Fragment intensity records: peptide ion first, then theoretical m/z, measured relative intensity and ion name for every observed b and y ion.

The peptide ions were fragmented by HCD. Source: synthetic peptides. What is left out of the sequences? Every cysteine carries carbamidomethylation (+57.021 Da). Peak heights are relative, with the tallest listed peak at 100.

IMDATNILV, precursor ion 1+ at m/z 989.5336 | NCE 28
• {118.086, 2} (y1)
• {231.170, 4} (y2)
• {245.132, 5} (b2)
• {360.159, 14} (b3)
• {431.196, 11} (b4)
• {532.244, 10} (b5)
• {646.286, 72} (b6)
• {759.371, 100} (b7)
• {872.455, 14} (b8)

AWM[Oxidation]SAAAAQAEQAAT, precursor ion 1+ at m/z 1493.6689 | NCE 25
• {390.198, 2} (y4)
• {563.228, 6} (b5)
• {634.265, 13} (b6)
• {705.302, 32} (b7)
• {718.337, 22} (y7)
• {776.340, 44} (b8)
• {789.374, 16} (y8)
• {860.411, 10} (y9)
• {904.398, 40} (b9)
• {931.448, 8} (y10)
• {975.435, 54} (b10)
• {1002.485, 3} (y11)
• {1089.517, 6} (y12)
• {1104.478, 41} (b11)
• {1232.536, 46} (b12)
• {1236.552, 8} (y13)
• {1303.574, 100} (b13)
• {1374.611, 78} (b14)

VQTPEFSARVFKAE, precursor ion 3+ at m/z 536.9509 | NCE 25
• {148.060, 2} (y1)
• {219.098, 4} (y2)
• {228.134, 70} (b2)
• {329.182, 21} (b3)
• {347.193, 3} (y3)
• {375.219, 1} (y6²⁺)
• {410.737, 1} (y7²⁺)
• {454.253, 2} (y8²⁺)
• {494.261, 1} (y4)
• {527.788, 5} (y9²⁺)
• {558.296, 1} (b10²⁺)
• {592.309, 4} (y10²⁺)
• {593.329, 1} (y5)
• {631.830, 1} (b11²⁺)
• {640.835, 76} (y11²⁺)
• {691.359, 100} (y12²⁺)
• {731.396, 1} (b13²⁺)
• {749.430, 1} (y6)
• {755.388, 6} (y13²⁺)
• {789.378, 1} (b7)
• {820.468, 1} (y7)
• {907.500, 1} (y8)
• {1054.568, 2} (y9)
• {1183.611, 1} (y10)
• {1280.663, 1} (y11)

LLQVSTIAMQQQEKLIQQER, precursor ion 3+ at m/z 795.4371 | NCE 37
• {175.119, 51} (y1)
• {227.175, 58} (b2)
• {304.162, 25} (y2)
• {355.234, 100} (b3)
• {432.220, 28} (y3)
• {560.279, 74} (y4)
• {673.363, 65} (y5)
• {714.384, 18} (y11²⁺)
• {779.904, 36} (y12²⁺)
• {786.447, 79} (y6)
• {815.422, 54} (y13²⁺)
• {914.542, 67} (y7)
• {966.004, 37} (y16²⁺)
• {1015.539, 18} (y17²⁺)
• {1043.584, 51} (y8)
• {1171.643, 70} (y9)
• {1299.702, 71} (y10)
• {1427.760, 57} (y11)
• {1558.801, 35} (y12)
• {1629.838, 22} (y13)

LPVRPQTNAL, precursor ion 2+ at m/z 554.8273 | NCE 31
• {132.102, 53} (y1)
• {203.139, 57} (y2)
• {211.144, 25} (b2)
• {453.761, 46} (b8²⁺)
• {466.314, 39} (b4)
• {489.280, 44} (b9²⁺)
• {691.425, 27} (b6)
• {792.473, 38} (b7)
• {898.510, 52} (y8)
• {906.516, 77} (b8)
• {977.553, 39} (b9)
• {995.563, 100} (y9)

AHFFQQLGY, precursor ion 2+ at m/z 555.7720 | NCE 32
• {182.081, 100} (y1)
• {209.103, 36} (b2)
• {239.103, 85} (y2)
• {316.153, 33} (b5²⁺)
• {352.187, 9} (y3)
• {356.172, 62} (b3)
• {380.182, 10} (b6²⁺)
• {436.724, 2} (b7²⁺)
• {465.235, 1} (b8²⁺)
• {480.245, 2} (y4)
• {503.240, 40} (b4)
• {631.299, 61} (b5)
• {759.357, 90} (b6)
• {872.441, 18} (b7)
• {929.463, 13} (b8)

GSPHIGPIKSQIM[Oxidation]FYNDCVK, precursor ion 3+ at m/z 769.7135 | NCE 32
• {136.075, 43} (Y immonium)
• {147.113, 58} (y1)
• {246.181, 15} (y2)
• {379.172, 74} (b4)
• {406.212, 43} (y3)
• {492.257, 66} (b5)
• {521.239, 15} (y4)
• {549.278, 22} (b6)
• {635.282, 31} (y5)
• {798.345, 43} (y6)
• {879.931, 28} (y14²⁺)
• {908.442, 100} (y15²⁺)
• {945.413, 60} (y7)
• {964.984, 54} (y16²⁺)
• {1033.514, 25} (y17²⁺)
• {1092.449, 48} (y8)
• {1205.533, 20} (y9)
• {1420.624, 43} (y11)

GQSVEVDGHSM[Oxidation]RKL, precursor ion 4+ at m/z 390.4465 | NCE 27
• {132.102, 6} (y1)
• {186.087, 34} (b2)
• {260.197, 3} (y2)
• {263.146, 2} (y6³⁺)
• {273.119, 6} (b3)
• {282.153, 8} (y7³⁺)
• {320.496, 4} (y8³⁺)
• {325.686, 3} (y5²⁺)
• {353.519, 3} (y9³⁺)
• {372.188, 3} (b4)
• {394.216, 13} (y6²⁺)
• {416.298, 2} (y3)
• {422.727, 51} (y7²⁺)
• {429.556, 4} (y11³⁺)
• {480.240, 98} (y8²⁺)
• {501.230, 2} (b5)
• {529.774, 67} (y9²⁺)
• {563.333, 5} (y4)
• {594.296, 100} (y10²⁺)
• {643.830, 4} (y11²⁺)
• {650.365, 17} (y5)
• {844.446, 3} (y7)
• {959.473, 3} (y8)

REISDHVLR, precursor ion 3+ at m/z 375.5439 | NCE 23
• {175.119, 14} (y1)
• {194.139, 1} (y3²⁺)
• {243.637, 1} (b4²⁺)
• {262.669, 62} (y4²⁺)
• {286.151, 6} (b2)
• {288.203, 54} (y2)
• {320.182, 7} (y5²⁺)
• {363.698, 5} (y6²⁺)
• {369.680, 94} (b6²⁺)
• {387.271, 100} (y3)
• {399.235, 8} (b3)
• {419.214, 15} (b7²⁺)
• {420.240, 5} (y7²⁺)
• {475.756, 6} (b8²⁺)
• {484.762, 5} (y8²⁺)
• {486.267, 8} (b4)
• {524.330, 13} (y4)
• {601.294, 96} (b5)
• {639.357, 4} (y5)
• {726.389, 4} (y6)
• {738.353, 11} (b6)
• {839.473, 2} (y7)
• {968.516, 1} (y8)

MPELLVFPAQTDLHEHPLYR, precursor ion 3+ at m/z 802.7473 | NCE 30
• {175.119, 7} (y1)
• {229.101, 7} (b2)
• {358.143, 25} (b3)
• {471.227, 13} (b4)
• {476.243, 2} (y7²⁺)
• {532.785, 1} (y8²⁺)
• {548.319, 23} (y4)
• {584.311, 10} (b5)
• {640.823, 2} (y10²⁺)
• {683.380, 5} (b6)
• {685.378, 16} (y5)
• {704.852, 2} (y11²⁺)
• {740.371, 6} (y12²⁺)
• {788.897, 100} (y13²⁺)
• {814.421, 9} (y6)
• {862.431, 77} (y14²⁺)
• {911.965, 39} (y15²⁺)
• {951.480, 14} (y7)
• {968.507, 27} (y16²⁺)
• {1025.049, 11} (y17²⁺)
• {1064.564, 10} (y8)
• {1089.571, 3} (y18²⁺)
• {1179.591, 3} (y9)
• {1280.638, 8} (y10)
• {1479.734, 2} (y12)
• {1576.787, 8} (y13)
• {1723.855, 2} (y14)